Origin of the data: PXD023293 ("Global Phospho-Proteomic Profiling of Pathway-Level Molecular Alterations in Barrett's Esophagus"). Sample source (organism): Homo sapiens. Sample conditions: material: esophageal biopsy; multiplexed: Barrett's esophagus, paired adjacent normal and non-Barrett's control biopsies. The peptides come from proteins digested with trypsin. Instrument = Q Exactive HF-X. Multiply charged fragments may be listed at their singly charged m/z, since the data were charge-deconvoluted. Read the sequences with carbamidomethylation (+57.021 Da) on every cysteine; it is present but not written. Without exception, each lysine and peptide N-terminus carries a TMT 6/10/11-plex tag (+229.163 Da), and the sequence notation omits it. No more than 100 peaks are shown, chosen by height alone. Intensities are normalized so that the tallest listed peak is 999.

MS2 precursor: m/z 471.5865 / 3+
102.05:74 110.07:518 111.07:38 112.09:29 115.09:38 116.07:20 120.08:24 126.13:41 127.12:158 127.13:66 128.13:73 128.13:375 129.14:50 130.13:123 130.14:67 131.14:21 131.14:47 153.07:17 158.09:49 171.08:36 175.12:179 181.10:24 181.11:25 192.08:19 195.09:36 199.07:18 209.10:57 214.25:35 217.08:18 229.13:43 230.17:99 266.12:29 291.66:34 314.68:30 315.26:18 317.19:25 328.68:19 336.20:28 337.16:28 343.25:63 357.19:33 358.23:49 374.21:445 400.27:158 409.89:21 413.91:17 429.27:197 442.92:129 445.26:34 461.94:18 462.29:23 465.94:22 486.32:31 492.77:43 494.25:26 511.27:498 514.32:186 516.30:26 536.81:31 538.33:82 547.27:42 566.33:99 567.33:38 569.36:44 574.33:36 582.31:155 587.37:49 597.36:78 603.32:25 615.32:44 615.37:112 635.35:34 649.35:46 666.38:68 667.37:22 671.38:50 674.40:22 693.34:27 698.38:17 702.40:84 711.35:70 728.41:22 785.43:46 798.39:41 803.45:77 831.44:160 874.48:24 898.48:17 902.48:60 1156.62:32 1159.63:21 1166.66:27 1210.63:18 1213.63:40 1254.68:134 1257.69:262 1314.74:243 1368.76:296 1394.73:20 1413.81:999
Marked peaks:
- y1 +R, 175.12
- y3 +AA, 317.19
- y4 +G, 374.21
- y5 +H, 511.27
- y6 +A, 582.31
- y6(2+), 291.66
- y7 +E, 711.35
- y8 +S, 798.39
- b1 +L, 343.25
- b2 +G, 400.27
- b3 +N, 514.32
- b4 +T, 615.37
- b5 +S, 702.40
- b6 +E, 831.44
- b7 +A, 902.48
- y1-17, 158.09
- y2-17, 229.13
- y4-17, 357.19
- y5-17, 494.25
- y7-18, 693.34
- b4-18, 597.36
- a1, 315.26
- a3, 486.32
- a4, 587.37
- a5, 674.40
- a6, 803.45
- a7, 874.48
- int(AH-28), 181.11
- int(HG), 195.09
- int(SE-18), 199.07
- int(AH), 209.10
- int(SE), 217.08
- int(AHG), 266.12
- int(AHGA), 337.16
- imm(E), 102.05
- imm(H), 110.07
- imm(R-17), 112.09
- whole tag, 230.17
- reporter ion, 126.13
- reporter ion, 127.12
- reporter ion, 127.13
- reporter ion, 128.13
- reporter ion, 128.13
- reporter ion, 129.14
- reporter ion, 130.13
- reporter ion, 130.14
- reporter ion, 131.14
- reporter ion, 131.14
- imm(H) iso1, 111.07
Match: LGNTSEAHGAAR - very high, 99%
Mods: only the fixed ones
Formula: C55[13C]4H98N19[15N]O20
Precursor mass error: +0.4 ppm
Matched intensity: 56%
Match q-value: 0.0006
Measured neutral mass: 1411.738 Da
Residues the ladder does not order: none